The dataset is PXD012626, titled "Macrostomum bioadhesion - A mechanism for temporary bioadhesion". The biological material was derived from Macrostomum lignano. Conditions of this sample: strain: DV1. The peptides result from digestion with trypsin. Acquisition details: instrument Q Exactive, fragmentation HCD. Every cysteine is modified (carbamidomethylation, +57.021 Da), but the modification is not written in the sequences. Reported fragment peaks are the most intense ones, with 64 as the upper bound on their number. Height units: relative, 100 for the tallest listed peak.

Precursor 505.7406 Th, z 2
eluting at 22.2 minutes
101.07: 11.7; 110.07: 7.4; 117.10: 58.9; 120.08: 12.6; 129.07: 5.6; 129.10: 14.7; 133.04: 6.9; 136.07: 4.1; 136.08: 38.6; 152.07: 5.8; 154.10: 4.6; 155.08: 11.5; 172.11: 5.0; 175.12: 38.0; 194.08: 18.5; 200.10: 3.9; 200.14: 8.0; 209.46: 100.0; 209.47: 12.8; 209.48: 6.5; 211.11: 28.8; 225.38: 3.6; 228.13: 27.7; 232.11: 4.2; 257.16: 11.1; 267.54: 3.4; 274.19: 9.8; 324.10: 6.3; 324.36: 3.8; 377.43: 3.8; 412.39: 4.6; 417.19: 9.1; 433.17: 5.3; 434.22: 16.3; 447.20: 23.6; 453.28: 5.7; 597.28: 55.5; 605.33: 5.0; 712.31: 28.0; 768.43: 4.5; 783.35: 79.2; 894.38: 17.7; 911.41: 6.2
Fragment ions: 101.07 -> immonium Q, 133.04 -> immonium C(cam), 136.08 -> immonium Y, 172.11 -> internal QA-CO, 175.12 -> y1, 200.10 -> internal QA, 200.14 -> a2, 211.11 -> b2-NH3, 228.13 -> b2, 257.16 -> y2-NH3, 274.19 -> y2, 324.10 -> internal YC, 417.19 -> y3-NH3, 434.22 -> y3, 447.20 -> y7-H2O^2+, 597.28 -> y4, 712.31 -> y5, 783.35 -> y6, 894.38 -> y7-NH3, 911.41 -> y7
Assignment: VQADYCVR
Posterior probability: 99%
Formula: C42H67N13O14S
Share of listed intensity explained: 58%
Residues whose order the peaks leave open: none